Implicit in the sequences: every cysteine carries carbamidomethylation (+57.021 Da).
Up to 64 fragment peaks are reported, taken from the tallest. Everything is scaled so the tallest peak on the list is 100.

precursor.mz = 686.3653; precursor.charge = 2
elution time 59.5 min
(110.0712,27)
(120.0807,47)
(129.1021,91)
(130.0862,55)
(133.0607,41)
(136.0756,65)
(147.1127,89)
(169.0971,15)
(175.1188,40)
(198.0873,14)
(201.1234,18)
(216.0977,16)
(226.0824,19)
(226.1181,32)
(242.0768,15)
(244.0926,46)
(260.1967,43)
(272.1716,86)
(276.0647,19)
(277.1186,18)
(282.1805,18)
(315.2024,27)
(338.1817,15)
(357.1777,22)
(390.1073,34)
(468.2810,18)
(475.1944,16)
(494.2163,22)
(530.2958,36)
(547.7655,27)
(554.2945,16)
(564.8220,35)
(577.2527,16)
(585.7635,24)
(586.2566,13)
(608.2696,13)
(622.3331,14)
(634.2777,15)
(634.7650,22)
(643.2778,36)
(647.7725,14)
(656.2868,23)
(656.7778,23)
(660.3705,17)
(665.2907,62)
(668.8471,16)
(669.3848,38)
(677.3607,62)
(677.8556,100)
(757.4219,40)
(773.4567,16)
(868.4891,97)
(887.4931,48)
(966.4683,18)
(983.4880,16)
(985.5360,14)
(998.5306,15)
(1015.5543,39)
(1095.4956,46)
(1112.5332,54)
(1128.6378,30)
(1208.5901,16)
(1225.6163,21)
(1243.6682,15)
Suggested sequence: QDLQNLRDEIK
Confidence: 0.99
Elemental formula: C57H98N18O21
Precursor mass error: +0.5 ppm
Intensity explained: 45%
Order not shown by the fragments: R7-D8
Annotated peaks: 129.10 -> y1-H2O | 130.09 -> y1-NH3 | 147.11 -> y1 | 216.10 -> a2 | 226.08 -> b2-H2O | 244.09 -> b2 | 260.20 -> y2 | 357.18 -> b3 | 547.77 -> b9-H2O^2+ | 564.82 -> y9^2+ | 622.33 -> y10^2+ | 660.37 -> y5 | 677.36 -> parent-H2O^2+ | 677.86 -> parent-NH3^2+ | 773.46 -> y6 | 887.49 -> y7 | 966.47 -> b8-NH3 | 983.49 -> b8 | 998.53 -> y8-NH3 | 1015.55 -> y8 | 1112.53 -> b9 | 1128.64 -> y9 | 1208.59 -> b10-NH3 | 1225.62 -> b10 | 1243.67 -> y10

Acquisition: Sample origin: Bos taurus. Limited proteolysis coupled to mass spectrometry (LiP-MS) was used to map structural changes in the rod cyclic nucleotide-gated channel when it binds calmodulin, directly in native bovine rod outer segment membranes. Membrane suspensions were incubated with increasing amounts of calmodulin (0-3 ug) and briefly digested with proteinase K (LiP), or mock-treated with water as trypsin-only controls, in quadruplicates. Enzyme: trypsin. Instrument and fragmentation method: Orbitrap Exploris 480, HCD.